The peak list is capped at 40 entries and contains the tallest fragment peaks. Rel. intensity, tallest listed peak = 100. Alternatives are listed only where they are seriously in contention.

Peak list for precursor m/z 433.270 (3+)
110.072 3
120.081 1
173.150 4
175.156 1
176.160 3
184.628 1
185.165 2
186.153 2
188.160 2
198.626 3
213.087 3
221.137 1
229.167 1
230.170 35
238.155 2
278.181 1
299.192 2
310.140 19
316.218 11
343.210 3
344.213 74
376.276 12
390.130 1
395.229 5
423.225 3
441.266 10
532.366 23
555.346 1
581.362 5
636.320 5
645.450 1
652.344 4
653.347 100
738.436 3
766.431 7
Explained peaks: internal PD 213.09, cleaved tag 230.17, internal PPD 310.14, a1 316.22, b1 344.21, y1 376.28, internal PPDI 423.23, b2 441.27, y3 532.37, b4-NH3 636.32, y4 645.45, b4 653.35, a5 738.44, b5 766.43
Putative IDs:
  (tmt)-NPPDIVGK(tmt)	confident
Mods: a TMT 6/10/11-plex tag on the N-terminus and a TMT 6/10/11-plex tag on K8 | Chemical formula: C53[13C]8H102N12[15N]2O16 | Calculated mass: 1296.7807 Da | Matched intensity: 86% | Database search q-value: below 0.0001 | Organism: Mus musculus | Precursor neutral mass: 1296.788 Da | Order taken from the database: P3-D4, V6-G7

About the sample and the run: organism=Mus musculus. The sample: material: skeletal muscle. Digestion was done with trypsin. What were the spectra measured on? Q Exactive HF.